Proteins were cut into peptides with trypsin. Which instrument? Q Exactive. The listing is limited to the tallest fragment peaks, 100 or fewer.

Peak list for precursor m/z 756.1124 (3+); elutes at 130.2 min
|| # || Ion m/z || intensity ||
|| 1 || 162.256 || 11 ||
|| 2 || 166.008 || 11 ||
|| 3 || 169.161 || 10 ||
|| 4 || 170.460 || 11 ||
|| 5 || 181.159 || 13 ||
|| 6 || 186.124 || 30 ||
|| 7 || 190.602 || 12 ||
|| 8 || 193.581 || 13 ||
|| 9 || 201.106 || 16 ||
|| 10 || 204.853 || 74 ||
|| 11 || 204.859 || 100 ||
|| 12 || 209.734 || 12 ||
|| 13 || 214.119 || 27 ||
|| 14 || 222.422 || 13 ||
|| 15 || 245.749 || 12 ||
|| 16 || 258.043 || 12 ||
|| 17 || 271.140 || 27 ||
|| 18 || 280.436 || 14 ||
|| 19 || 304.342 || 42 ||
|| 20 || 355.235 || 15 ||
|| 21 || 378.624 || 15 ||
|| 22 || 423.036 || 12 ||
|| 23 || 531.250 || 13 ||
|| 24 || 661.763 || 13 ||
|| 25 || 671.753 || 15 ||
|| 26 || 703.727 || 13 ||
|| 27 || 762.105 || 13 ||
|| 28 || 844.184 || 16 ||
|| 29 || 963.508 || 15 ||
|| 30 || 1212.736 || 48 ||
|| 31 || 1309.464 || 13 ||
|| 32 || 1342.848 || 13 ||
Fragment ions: 1212.736 = y11 | 214.119 = b2 +NV | 271.140 = b3 +G | 186.124 = a2
Leading candidate: NVGLIAGGTGITPMLQIISAVIK
Match probability: 60%
Precursor neutral mass: 2265.315 Da